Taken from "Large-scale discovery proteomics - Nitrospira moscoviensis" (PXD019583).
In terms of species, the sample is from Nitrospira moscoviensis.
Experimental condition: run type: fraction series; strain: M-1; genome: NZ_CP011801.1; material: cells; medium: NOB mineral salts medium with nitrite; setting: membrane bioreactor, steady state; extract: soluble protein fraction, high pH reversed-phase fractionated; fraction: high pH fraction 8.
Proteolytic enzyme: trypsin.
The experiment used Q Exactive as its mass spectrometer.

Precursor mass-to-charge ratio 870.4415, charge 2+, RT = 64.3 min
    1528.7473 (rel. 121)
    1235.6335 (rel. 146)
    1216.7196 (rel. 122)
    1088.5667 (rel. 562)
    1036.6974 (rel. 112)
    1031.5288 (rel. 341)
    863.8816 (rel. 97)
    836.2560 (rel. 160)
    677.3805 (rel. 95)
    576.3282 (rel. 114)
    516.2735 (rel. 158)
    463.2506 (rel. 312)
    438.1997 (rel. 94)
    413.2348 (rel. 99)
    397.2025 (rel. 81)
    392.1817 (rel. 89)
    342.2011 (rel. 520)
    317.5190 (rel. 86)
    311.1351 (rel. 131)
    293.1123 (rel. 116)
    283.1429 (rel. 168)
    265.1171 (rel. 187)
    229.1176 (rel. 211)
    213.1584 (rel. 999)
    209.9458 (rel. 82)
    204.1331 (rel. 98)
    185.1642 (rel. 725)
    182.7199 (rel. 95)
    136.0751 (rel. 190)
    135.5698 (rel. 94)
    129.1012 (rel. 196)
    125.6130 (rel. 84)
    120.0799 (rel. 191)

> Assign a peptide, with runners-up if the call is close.
1. IVEYFGPGAETISATGK [99%]

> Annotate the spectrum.
204.13 y2, 463.25 y5, 576.33 y6, 677.38 y7, 1031.53 y11, 516.27 y11++, 1088.57 y12, 1235.63 y13, 213.16 b2, 342.20 b3, 129.10 y1-H2O, 185.16 a2, 229.12 int VE, 265.12 int EY-CO, 283.14 int YF-CO, 293.11 int EY, 311.14 int YF, 392.18 int VEY, 120.08 immonium F, 136.08 immonium Y

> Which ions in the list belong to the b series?
b2 and b3.

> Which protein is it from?
Aconitate hydratase A (acnA, A0A0K2G845), residues 229 to 245.

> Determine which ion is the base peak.
m/z 213.1584 is due to b2, that is, the first 2 residues (IV), charge 1+.